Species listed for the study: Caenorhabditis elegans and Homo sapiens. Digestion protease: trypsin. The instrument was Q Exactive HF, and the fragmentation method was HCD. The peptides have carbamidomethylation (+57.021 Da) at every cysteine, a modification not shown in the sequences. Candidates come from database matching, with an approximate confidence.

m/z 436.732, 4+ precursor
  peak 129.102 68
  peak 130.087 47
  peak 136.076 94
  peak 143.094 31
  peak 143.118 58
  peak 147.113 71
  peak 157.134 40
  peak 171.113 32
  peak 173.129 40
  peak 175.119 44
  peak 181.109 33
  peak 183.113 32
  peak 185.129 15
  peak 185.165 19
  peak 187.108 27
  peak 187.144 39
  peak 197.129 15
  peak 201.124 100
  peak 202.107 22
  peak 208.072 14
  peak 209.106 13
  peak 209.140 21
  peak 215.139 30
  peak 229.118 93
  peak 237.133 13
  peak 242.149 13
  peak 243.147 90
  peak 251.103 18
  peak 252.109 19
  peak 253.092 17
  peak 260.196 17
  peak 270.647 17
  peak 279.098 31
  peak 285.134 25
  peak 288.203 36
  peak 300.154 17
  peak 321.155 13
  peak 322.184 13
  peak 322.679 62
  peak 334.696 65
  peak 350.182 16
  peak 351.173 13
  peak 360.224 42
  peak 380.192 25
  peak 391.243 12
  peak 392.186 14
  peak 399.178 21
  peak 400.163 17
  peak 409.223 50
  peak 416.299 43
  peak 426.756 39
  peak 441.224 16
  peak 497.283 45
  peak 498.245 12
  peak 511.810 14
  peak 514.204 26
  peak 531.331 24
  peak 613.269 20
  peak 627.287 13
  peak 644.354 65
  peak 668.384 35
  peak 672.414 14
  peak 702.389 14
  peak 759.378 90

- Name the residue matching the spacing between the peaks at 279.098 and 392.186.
  Observed difference: 113.088. Matching residue: leucine or isoleucine (L/I). Residue mass: 113.084.

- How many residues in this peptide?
  A total of 15 residues.

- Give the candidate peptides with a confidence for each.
  YDLTNDGLAIHDIRK
Conf.: 99%
Competing matches: n/a

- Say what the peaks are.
  129.102 y1-18
130.087 y1-17
136.076 immonium Y
147.113 y1
242.149 internal GLA
251.103 a2
279.098 b2
334.696 y5^2+
392.186 b3
416.299 y3
426.756 y7^2+
511.810 y9^2+
531.331 y4
668.384 y5

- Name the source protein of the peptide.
  Protein sidekick homolog (rig-4, Q9N3X8, Caenorhabditis elegans), residues 506 to 520.

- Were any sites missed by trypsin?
  1 left uncut: after R14.

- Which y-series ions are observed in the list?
  y1, y3, y4, y5, y7 and y9.

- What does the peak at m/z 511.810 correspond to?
  The peak at m/z 511.810 is y9^2+: the last 9 residues (GLAIHDIRK), charge 2+.